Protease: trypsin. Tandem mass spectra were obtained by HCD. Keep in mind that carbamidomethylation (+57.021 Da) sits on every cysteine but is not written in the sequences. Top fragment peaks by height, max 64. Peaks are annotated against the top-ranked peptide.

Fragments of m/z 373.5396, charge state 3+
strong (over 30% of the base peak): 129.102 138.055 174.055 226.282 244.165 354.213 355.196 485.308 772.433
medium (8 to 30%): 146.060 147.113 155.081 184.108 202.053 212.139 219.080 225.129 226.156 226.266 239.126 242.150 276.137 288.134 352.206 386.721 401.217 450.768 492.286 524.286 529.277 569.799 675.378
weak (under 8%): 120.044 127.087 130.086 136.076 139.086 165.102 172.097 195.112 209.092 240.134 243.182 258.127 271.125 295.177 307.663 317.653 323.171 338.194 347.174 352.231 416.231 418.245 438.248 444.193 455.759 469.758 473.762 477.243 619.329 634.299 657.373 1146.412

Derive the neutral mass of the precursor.
1117.597 Da, where the mass equals 3 times (m/z − 1.00728).

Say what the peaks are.
y1 at 147.11, y2 at 244.17, y4 at 485.31, y5 at 675.38, y5^2 at 338.19, y6 at 772.43, y6^2 at 386.72, y7^2 at 450.77, y8^2 at 524.29, b2 at 219.08, b3 at 347.17, b5 at 634.30, b5^2 at 317.65, y1-18 at 129.10, y1-17 at 130.09, y2-18 at 226.16, y3-18 at 354.21, y3-17 at 355.20, y8-64^2 at 492.29, b2-64 at 155.08, precursor-64^3 at 352.21, internal-PW[Trp->Kynurenin]I at 401.22, internal-KPW[Trp->Kynurenin] at 416.23, internal-PW[Trp->Kynurenin]IQ at 529.28

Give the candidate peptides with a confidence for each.
AM[Oxidation]KPW[Trp->Kynurenin]IQPK
Est. probability: 0.90
Could also be: none found

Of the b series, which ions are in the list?
b2, b3 and b5.

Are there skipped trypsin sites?
No site was missed.

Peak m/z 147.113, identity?
It is y1 at m/z 147.113: the last residue (K), charge 1+.

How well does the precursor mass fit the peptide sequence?
The calculated value is m/z 373.5391, and the resulting error is +1.4 ppm.